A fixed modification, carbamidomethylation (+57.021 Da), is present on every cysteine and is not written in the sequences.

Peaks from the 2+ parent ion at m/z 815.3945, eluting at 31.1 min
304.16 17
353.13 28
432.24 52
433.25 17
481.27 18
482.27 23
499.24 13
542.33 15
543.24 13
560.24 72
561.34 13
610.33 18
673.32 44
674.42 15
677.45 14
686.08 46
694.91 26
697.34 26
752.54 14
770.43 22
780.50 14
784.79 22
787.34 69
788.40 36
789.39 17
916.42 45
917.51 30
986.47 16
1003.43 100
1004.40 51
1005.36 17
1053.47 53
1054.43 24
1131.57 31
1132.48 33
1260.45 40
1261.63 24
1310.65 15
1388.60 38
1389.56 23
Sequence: QLQEQSENLQQER
Confidence: almost certain, 99%
Formula: C65H108N22O27 | Calculated monoisotopic mass: 1628.7754 Da | Precursor error: -0.6 ppm | Share of listed intensity explained: 83% | Bond coverage: 10 of 12 | Protein match: Uncharacterized protein (TCDM_00673, V5C1A8) | Position in protein: 287-299 | Organism: Trypanosoma cruzi
Ions assigned: y2 at 304.16 | b3-NH3 at 353.13 | y3 at 432.24 | y3 iso1 at 433.25 | b4-H2O at 481.27 | b4-NH3 at 482.27 | b4 at 499.24 | y4-H2O at 542.33 | y4 at 560.24 | y4 iso1 at 561.34 | b5-NH3 at 610.33 | y5 at 673.32 | y5 iso1 at 674.42 | y11²⁺ at 694.91 | b6-NH3 at 697.34 | y6-NH3 at 770.43 | y6 at 787.34 | y6 iso1 at 788.40 | y7 at 916.42 | y7 iso1 at 917.51 | y8-NH3 at 986.47 | y8 at 1003.43 | y8 iso1 at 1004.40 | b9-NH3 at 1053.47 | b9-NH3 iso1 at 1054.43 | y9 at 1131.57 | y10 at 1260.45 | y10 iso1 at 1261.63 | y11 at 1388.60 | y11 iso1 at 1389.56

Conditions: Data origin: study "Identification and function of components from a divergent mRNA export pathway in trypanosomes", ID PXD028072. Species: Trypanosoma cruzi Dm28c. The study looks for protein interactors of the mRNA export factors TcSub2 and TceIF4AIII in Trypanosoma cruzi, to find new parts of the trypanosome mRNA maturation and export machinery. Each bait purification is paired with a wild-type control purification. Affinity-purified proteins were run into 4–12% NuPAGE gel, silver-stained, excised and digested in-gel with trypsin; peptides were analysed by nano LC-MS/MS on C18 with an Orbitrap (data-dependent CID). The sample: strain: Dm28c; genotype: wild type. Digestion: trypsin. The spectra were recorded on LTQ Orbitrap XL ETD. Expect fragment mass errors of up to 0.5 m/z.